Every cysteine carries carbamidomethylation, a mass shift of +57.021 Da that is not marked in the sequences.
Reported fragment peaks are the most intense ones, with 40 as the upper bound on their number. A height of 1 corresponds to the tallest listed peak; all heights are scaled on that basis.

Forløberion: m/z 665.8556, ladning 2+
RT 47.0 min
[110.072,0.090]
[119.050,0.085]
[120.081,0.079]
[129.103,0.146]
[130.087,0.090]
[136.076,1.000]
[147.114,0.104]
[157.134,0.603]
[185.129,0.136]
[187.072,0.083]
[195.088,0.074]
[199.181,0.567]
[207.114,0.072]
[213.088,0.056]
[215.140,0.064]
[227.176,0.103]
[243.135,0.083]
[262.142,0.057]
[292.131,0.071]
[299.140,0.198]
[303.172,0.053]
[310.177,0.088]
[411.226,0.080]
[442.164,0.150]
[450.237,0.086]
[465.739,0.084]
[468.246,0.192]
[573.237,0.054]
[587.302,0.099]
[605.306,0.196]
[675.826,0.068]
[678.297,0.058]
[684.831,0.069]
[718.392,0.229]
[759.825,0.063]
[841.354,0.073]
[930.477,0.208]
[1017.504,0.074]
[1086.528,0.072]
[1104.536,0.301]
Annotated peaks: 136.076 imm. Y | 199.181 a2 | 1104.536 y10 | 718.392 y6 | 930.477 y8 | 605.306 y5 | 468.246 y4 | 129.103 y1-18 | 147.114 y1 | 227.176 b2 | 587.302 y5-18 | 110.072 imm. H | 130.087 y1-17 | 310.177 y2 | 450.237 y4-18 | 465.739 y8^2 | 411.226 y3 | 195.088 int(HG) | 1017.504 y9 | 1086.528 y10-18 | 213.088 int(PD)
Likeliest peptide: LISSPDIHGTYK
Assignment confidence: 99%
Modifications: none | Chemical formula: C60H95N15O19 | Matched intensity: 65% | Protein's organism: Homo sapiens | Order not fixed by the main ion series: P5-D6

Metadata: This one is from Homo sapiens. How were the ions fragmented? By HCD.